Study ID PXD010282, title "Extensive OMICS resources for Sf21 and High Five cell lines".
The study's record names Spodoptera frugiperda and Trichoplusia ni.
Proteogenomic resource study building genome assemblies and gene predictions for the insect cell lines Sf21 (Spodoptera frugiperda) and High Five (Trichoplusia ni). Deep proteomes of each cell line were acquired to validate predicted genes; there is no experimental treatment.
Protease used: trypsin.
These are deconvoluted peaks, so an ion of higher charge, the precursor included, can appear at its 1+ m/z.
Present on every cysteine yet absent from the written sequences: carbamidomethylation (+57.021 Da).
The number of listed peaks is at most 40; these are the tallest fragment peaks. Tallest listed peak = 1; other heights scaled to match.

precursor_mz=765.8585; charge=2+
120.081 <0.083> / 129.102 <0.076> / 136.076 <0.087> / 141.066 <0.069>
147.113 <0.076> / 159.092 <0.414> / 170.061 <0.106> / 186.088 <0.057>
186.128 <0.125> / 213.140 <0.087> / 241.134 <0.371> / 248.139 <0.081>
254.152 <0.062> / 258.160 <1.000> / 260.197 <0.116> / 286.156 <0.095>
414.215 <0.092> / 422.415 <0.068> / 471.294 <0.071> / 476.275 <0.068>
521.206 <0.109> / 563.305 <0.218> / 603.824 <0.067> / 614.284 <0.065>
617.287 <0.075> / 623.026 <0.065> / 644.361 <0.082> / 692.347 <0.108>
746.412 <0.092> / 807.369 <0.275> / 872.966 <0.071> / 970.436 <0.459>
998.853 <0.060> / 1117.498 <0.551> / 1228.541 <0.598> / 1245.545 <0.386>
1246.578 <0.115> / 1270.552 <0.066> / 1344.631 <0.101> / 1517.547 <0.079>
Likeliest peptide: WVQFYDESSELK [almost certain, 99%]
Precursor mass error: -0.9 ppm
Bond coverage: 10 of 11
Source protein: Cap-specific mRNA (nucleoside-2'-O-)-methyltransferase 2 (LOC113493669, A0A7E5VGX0)
Position in protein: 481-492
Species: Trichoplusia ni
Observed mass: 1529.702 Da
Fragment assignments:
120.081,immonium F
129.102,y1-H2O
136.076,immonium Y
147.113,y1
159.092,immonium W
258.160,a2
260.197,y2
286.156,b2
414.215,b3
476.275,y4
563.305,y5
614.284,y10-H2O++
692.347,y6
807.369,y7
970.436,y8
1117.498,y9
1228.541,y10-NH3
1344.631,y11